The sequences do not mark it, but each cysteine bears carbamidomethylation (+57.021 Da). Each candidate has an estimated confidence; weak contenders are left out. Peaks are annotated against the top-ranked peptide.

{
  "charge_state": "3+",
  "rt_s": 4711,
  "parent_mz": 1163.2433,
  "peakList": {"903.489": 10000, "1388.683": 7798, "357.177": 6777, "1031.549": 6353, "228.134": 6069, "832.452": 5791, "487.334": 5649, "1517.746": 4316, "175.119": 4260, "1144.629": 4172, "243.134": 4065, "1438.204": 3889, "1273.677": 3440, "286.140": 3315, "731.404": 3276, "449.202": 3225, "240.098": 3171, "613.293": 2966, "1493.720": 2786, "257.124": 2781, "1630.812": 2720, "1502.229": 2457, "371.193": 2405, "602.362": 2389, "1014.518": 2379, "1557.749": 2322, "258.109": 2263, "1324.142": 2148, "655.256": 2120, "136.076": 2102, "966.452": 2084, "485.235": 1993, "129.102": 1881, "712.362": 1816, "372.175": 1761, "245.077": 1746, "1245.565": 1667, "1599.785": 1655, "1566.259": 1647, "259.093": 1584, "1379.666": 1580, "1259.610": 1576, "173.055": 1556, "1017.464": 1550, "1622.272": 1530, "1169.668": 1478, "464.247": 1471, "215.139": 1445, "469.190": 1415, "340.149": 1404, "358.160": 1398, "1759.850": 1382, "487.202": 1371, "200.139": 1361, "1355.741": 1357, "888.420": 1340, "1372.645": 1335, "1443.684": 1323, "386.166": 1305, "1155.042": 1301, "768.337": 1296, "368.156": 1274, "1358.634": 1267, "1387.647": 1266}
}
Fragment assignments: 175.12 = y1 | 487.33 = y4 | 602.36 = y5 | 731.40 = y6 | 832.45 = y7 | 903.49 = y8 | 1031.55 = y9 | 1144.63 = y10 | 1273.68 = y11 | 1517.75 = y13 | 1630.81 = y14 | 1324.14 = y22^2+ | 1438.20 = y24^2+ | 1502.23 = y25^2+ | 1566.26 = y26^2+ | 228.13 = b2 | 357.18 = b3 | 485.24 = b4 | 613.29 = b5 | 712.36 = b6 | 1358.63 = b11 | 1599.79 = b13 | 1014.52 = y9-NH3 | 1379.67 = y23-H2O^2+ | 1493.72 = y25-NH3^2+ | 1557.75 = y26-NH3^2+ | 1622.27 = y27-NH3^2+ | 200.14 = a2 | 215.14 = internal LE-CO | 240.10 = internal EQ-H2O | 243.13 = internal LE | 245.08 = internal ED | 257.12 = internal QQ | 258.11 = internal EQ | 259.09 = internal EE | 340.15 = internal VEE-H2O | 358.16 = internal VEE | 368.16 = internal EQQ-H2O | 371.19 = internal LEQ | 372.18 = internal LEE | 386.17 = internal EQQ | 487.20 = internal ELED
Proposed peptides:
1. [Carbamyl]-ALEQQVEEMRTQLEELEDELQATEDAKLR	0.90
Chemical formula: C144H239N41O57S; Calculated mass: 3486.6784 Da; Precursor mass error: +8.5 ppm; Species: Homo sapiens; Stretches of unproven order: A1-L2, E8-T11, Q12-L13, E17-D18, A26-L28

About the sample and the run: The sample material stems from Homo sapiens. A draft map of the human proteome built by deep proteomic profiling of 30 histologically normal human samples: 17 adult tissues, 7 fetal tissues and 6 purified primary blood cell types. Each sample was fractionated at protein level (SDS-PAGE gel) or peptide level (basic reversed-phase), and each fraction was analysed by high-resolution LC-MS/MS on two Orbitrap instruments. Sample details: clinical group: histologically normal; time: fetal; material: testis; extract: basic reversed-phase peptide fractionation; method: basic reversed-phase fractionation, LTQ Orbitrap Elite; fraction: 22. Digestion was done with trypsin. Fragmentation was done with HCD.